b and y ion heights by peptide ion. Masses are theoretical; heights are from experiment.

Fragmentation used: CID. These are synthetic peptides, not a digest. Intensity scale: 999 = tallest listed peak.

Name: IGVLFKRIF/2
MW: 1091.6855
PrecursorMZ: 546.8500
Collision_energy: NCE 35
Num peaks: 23
166.086 53 y1
171.113 26 b2
270.181 250 b3
279.170 39 y2
282.187 26 y4++
329.718 13 b6++
355.721 184 y5++
383.265 39 b4
407.769 171 b7++
412.263 447 y6++
435.271 263 y3
461.797 447 y7++
464.311 342 b8++
490.308 946 y8++
530.334 66 b5
563.366 473 y4
658.429 92 b6
710.435 999 y5
814.530 105 b7
823.519 513 y6
922.587 53 y7
927.614 92 b8
979.609 66 y8

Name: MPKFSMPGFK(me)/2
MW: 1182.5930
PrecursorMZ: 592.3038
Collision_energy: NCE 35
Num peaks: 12
229.101 20 b2
357.195 50 b3
462.271 80 y4
478.257 999 y8++
504.264 90 b4
526.784 330 y9++
680.344 260 y6
722.336 30 b6
827.412 400 y7
955.507 110 y8
1023.479 20 b9
1052.560 40 y9

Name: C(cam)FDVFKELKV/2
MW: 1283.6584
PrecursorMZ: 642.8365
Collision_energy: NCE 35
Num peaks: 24
246.181 190 y2
308.106 240 b2
308.705 20 y5++
359.265 300 y3
382.239 20 y6++
399.186 40 b6++
423.133 839 b3
463.707 30 b7++
488.308 110 y4
489.287 50 y8++
520.250 40 b8++
522.202 240 b4
562.821 60 y9++
584.297 250 b9++
616.403 280 y5
669.270 140 b5
763.471 519 y6
797.365 50 b6
862.540 260 y7
926.408 480 b7
977.567 460 y8
1039.492 999 b8
1124.635 20 y9
1167.587 20 b9

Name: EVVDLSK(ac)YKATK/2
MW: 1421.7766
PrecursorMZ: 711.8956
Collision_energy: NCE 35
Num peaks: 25
229.118 80 b2
248.160 70 y2
319.198 210 y3
328.187 40 b3
434.250 30 y7++
443.214 110 b4
447.293 110 y4
490.792 360 y8++
548.306 320 y9++
556.298 50 b5
597.840 919 y10++
610.356 310 y5
638.843 30 b11++
643.330 20 b6
647.374 150 y11++
780.461 290 y6
813.435 40 b7
867.493 999 y7
976.499 90 b8
980.578 529 y8
1095.604 619 y9
1104.594 50 b9
1175.631 170 b10
1194.673 280 y10
1276.678 190 b11

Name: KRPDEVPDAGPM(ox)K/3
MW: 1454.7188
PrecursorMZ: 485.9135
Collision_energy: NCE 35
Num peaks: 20
249.145 20 b4++
285.203 20 b2
313.666 20 b5++
363.201 300 b6++
366.173 999 y7++
391.201 10 y3
411.727 40 b7++
415.707 20 y8++
448.222 40 y4
469.241 60 b8++
497.283 30 b4
504.759 30 b9++
519.260 100 y5
586.269 10 y11++
626.326 40 b5
634.286 70 y6
655.314 30 b12++
664.319 20 y12++
725.394 390 b6
731.339 380 y7

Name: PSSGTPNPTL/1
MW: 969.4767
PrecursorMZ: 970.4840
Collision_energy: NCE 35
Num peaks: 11
330.202 200 y3
430.193 70 b5
444.245 30 y4
527.246 30 b6
541.298 999 y5
641.289 310 b7
642.346 60 y6
699.367 30 y7
786.399 120 y8
839.389 160 b9
873.431 80 y9

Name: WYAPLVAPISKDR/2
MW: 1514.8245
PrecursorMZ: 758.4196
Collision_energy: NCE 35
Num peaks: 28
290.146 10 y2
350.150 140 b2
358.208 70 y6++
418.241 20 y3
421.187 160 b3
443.261 50 y8++
499.803 40 y9++
505.273 100 y4
518.240 60 b4
548.330 999 y10++
583.848 859 y11++
613.850 110 b11++
618.357 80 y5
631.324 50 b5
665.380 170 y12++
671.364 30 b12++
715.410 569 y6
730.392 430 b6
786.447 599 y7
801.429 90 b7
885.515 270 y8
898.482 30 b8
998.599 110 y9
1011.566 30 b9
1095.652 789 y10
1098.598 20 b10
1166.689 190 y11
1341.720 100 b12

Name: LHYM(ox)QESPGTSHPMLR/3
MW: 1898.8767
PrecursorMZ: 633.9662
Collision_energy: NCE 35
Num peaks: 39
251.150 220 b2
258.652 20 y4++
288.203 10 y2
327.181 20 y5++
345.157 20 b5++
370.697 20 y6++
409.679 20 b6++
414.214 110 b3
419.243 10 y3
421.221 20 y7++
449.732 10 y8++
453.195 30 b7++
498.258 230 y9++
516.296 340 y4
530.232 20 b9++
541.774 160 y10++
561.249 40 b4
580.756 60 b10++
606.296 90 y11++
624.272 240 b11++
653.355 70 y5
670.325 60 y12++
689.308 140 b5
692.801 100 b12++
740.387 80 y6
741.328 50 b13++
743.842 160 y13++
806.848 20 b14++
818.350 80 b6
825.374 999 y14++
841.435 30 y7
863.390 30 b15++
893.904 10 y15++
898.456 60 y8
905.382 100 b7
995.509 150 y9
1059.456 20 b9
1082.541 30 y10
1160.504 10 b10

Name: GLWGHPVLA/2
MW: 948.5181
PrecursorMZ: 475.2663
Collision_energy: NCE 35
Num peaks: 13
171.113 70 b2
203.139 100 y2
357.192 70 b3
374.200 10 b7++
390.214 450 y7++
399.260 60 y4
430.742 999 b8++
446.756 20 y8++
551.273 60 b5
593.341 160 y6
747.394 170 b7
779.420 310 y7
860.478 200 b8

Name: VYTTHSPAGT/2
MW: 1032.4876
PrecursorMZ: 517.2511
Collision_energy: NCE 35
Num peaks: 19
177.087 80 y2
263.139 350 b2
345.177 90 y4
364.187 80 b3
386.185 40 y8++
429.211 90 b8++
432.209 110 y5
457.722 539 b9++
465.234 20 b4
467.717 80 y9++
569.268 40 y6
602.293 100 b5
670.315 130 y7
689.325 120 b6
771.363 999 y8
786.378 30 b7
857.415 529 b8
914.437 270 b9
934.427 50 y9

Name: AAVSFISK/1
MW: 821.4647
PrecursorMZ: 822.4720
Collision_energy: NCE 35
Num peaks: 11
234.145 70 y2
242.150 30 b3
329.182 120 b4
347.229 440 y3
476.250 839 b5
494.297 519 y4
581.329 999 y5
589.334 749 b6
676.366 300 b7
680.398 440 y6
751.435 90 y7

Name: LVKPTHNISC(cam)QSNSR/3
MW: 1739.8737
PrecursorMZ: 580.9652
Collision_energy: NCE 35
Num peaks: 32
213.160 50 b2
338.711 30 b6++
341.255 10 b3
376.194 50 y3
395.732 210 b7++
419.677 30 y7++
438.307 160 b4
452.274 210 b8++
463.226 100 y4
476.219 10 y8++
495.790 90 b9++
533.241 60 y9++
539.355 10 b5
575.805 10 b10++
591.284 80 y5
601.770 50 y10++
639.835 60 b11++
652.294 30 y11++
676.414 70 b6
683.351 50 b12++
700.820 999 y12++
740.372 30 b13++
751.315 120 y6
764.868 829 y13++
783.888 20 b14++
790.457 40 b7
814.402 60 y14++
838.347 450 y7
903.541 20 b8
951.431 60 y8
990.573 20 b9
1065.474 40 y9

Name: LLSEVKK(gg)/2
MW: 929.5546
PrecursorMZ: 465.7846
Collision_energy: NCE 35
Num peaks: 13
227.175 310 b2
261.156 70 y1
314.207 60 b3
352.701 40 y5++
389.251 60 y2
409.243 350 y6++
443.250 120 b4
488.319 120 y3
542.318 40 b5
617.362 70 y4
670.413 50 b6
704.394 999 y5
817.478 40 y6